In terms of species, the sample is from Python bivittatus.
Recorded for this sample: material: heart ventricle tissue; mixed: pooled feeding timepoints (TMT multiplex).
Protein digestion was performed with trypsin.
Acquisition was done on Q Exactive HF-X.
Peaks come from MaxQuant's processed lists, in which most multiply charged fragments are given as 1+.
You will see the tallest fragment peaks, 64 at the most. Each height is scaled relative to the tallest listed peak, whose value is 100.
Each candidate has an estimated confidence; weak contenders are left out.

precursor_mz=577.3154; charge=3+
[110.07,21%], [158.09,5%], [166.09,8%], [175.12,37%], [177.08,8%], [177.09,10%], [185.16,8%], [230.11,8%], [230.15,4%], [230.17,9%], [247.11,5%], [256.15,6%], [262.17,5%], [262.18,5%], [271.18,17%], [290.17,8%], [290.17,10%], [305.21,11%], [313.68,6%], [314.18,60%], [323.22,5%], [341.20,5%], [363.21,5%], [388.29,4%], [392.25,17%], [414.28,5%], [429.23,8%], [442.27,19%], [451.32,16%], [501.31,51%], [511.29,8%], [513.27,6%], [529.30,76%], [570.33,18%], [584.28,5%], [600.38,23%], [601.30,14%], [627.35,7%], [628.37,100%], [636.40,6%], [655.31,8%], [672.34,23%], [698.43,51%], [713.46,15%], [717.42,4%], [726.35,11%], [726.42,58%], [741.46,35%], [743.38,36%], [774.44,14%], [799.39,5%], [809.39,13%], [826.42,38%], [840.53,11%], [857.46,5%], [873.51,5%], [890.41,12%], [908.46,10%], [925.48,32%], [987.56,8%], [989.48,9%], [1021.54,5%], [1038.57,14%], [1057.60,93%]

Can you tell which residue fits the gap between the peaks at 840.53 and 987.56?
Taking the difference yields 147.03, in agreement with methionine (M) with oxidation, residue mass 147.04.

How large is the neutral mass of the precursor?
By the relation M = (m/z − 1.00728) × 3, M is 1728.924 Da.

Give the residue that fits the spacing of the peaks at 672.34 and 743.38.
The peaks are 71.04 apart, matching alanine (A) with residue mass 71.04.

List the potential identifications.
[+304.2071]-SHVIVM[+15.9949]AATNRPN
Probability: 99%

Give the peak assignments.
- y2, 230.11
- y5, 601.30
- y6, 672.34
- y7, 743.38
- y8, 890.41
- y9, 989.48
- b1, 392.25
- b2, 529.30
- b3, 628.37
- b4, 741.46
- b5, 840.53
- b6, 987.56
- y5-NH3, 584.28
- y6-NH3, 655.31
- y7-NH3, 726.35
- y8-CH4SO, 826.42
- y9-CH4SO, 925.48
- y10-CH4SO, 1038.57
- b2-H2O, 511.29
- b2-H2O^2+, 256.15
- a2, 501.31
- a3, 600.38
- a4, 713.46
- int VM[+15.9949], 247.11
- immonium H, 110.07
- whole tag, 305.21